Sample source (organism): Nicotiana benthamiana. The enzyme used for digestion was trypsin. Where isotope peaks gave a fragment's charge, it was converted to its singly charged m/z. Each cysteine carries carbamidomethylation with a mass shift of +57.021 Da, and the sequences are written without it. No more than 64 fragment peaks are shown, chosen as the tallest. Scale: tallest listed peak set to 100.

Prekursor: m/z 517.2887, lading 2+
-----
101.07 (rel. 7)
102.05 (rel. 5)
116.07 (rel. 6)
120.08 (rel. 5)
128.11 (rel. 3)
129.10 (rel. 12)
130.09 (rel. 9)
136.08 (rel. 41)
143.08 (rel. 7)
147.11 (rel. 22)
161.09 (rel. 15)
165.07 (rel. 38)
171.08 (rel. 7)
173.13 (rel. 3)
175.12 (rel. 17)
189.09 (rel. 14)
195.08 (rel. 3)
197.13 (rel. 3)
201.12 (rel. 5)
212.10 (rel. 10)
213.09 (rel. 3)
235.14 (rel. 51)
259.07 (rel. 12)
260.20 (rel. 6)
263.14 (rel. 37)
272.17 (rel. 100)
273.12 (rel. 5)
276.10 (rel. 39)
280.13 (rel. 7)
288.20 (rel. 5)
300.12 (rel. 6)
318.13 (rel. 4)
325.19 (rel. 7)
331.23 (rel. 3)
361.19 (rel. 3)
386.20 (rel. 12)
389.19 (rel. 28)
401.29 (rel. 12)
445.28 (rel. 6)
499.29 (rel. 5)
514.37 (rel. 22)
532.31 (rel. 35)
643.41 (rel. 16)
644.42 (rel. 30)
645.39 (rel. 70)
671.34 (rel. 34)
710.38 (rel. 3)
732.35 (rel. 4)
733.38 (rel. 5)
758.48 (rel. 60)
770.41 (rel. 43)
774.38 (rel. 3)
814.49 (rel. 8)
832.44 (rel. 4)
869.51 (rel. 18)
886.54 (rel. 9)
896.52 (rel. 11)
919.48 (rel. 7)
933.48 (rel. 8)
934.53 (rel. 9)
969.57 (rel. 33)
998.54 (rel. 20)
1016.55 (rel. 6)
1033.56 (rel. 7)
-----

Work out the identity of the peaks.
147.11 [y1], 260.20 [y2], 331.23 [y3], 445.28 [y4], 532.31 [y5], 645.39 [y6], 758.48 [y7], 886.54 [y8], 276.10 [b2], 389.19 [b3], 774.38 [b7], 129.10 [y1-H2O], 130.09 [y1-NH3], 869.51 [y8-NH3], 212.10 [b2-CH4SO], 259.07 [b2-NH3], 325.19 [b3-CH4SO], 710.38 [b7-CH4SO], 361.19 [a3], 1033.56 [p], 273.12 [internal SNA], 386.20 [internal LSNA], 101.07 [imm. Q]

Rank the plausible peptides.
M[Oxidation]QILSNALK
Assignment confidence: 99%